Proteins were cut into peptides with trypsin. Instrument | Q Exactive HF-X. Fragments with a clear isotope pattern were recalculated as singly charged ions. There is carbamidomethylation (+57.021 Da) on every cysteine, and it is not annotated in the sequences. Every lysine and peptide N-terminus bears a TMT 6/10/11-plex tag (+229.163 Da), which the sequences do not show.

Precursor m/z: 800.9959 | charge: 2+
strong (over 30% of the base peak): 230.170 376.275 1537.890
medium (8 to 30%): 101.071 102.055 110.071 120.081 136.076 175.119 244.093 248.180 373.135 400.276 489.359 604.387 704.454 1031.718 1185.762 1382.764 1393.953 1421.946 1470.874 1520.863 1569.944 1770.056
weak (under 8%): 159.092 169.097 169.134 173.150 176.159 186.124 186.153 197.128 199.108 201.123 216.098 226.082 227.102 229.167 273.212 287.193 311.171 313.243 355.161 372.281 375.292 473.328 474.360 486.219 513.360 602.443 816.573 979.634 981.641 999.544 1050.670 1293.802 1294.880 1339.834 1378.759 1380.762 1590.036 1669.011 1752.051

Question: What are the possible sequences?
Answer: GLLHSFDLLK
Match probability: 0.99

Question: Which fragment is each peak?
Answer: 110.071 immonium H, 120.081 immonium F, 230.170 tag ion, 287.193 b1, 372.281 a2, 376.275 y1, 400.276 b2, 489.359 y2, 513.360 b3, 602.443 y3, 999.544 b7